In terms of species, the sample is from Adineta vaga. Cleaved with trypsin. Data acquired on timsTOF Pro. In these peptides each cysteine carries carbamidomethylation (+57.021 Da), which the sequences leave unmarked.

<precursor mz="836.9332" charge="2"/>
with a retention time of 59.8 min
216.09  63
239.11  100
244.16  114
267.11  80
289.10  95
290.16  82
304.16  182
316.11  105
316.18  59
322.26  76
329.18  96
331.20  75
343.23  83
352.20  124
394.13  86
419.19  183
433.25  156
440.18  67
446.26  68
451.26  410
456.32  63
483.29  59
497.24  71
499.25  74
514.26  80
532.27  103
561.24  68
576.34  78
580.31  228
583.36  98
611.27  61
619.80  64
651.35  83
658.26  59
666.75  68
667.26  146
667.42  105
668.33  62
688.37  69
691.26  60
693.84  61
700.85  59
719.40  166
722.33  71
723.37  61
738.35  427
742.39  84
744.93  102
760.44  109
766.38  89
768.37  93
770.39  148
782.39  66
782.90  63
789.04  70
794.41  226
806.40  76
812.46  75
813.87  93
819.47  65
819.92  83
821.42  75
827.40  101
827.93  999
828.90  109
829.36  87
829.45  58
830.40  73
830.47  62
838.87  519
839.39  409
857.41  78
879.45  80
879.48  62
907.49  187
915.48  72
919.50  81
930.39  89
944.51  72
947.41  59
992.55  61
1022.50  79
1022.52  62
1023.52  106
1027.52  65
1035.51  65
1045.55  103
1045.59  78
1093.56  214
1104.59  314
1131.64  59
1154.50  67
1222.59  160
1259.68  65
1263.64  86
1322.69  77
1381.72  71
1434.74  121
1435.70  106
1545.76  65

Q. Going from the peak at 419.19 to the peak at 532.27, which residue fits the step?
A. Gap: 113.08 | Match: leucine or isoleucine (L/I) | Residue mass: 113.08

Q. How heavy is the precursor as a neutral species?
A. Subtract 1.00728 from the m/z and multiply the result by 2: 1671.852 Da.

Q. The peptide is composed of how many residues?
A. A total of 14 residues.

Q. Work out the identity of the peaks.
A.
304.16 → y2 +ER
419.19 → y3 +D
532.27 → y4 +I
794.41 → y6 +YV
907.49 → y7 +I
1022.52 → y8 +D
1093.56 → y9 +A
1222.59 → y10 +E
668.33 → y11^2 +I
451.26 → b4
580.31 → b5 +E
651.35 → b6 +A
766.38 → b7 +D
879.45 → b8 +I
514.26 → y4-H2O
433.25 → b4-H2O
827.93 → p-H2O^2
316.11 → internal EAD

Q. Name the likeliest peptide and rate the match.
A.
1. HSLIEADIYVIDER | 0.99

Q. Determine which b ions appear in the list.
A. b4, b5, b6, b7 and b8.

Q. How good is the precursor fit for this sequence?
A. Calc. m/z 836.9307, error +3.0 ppm.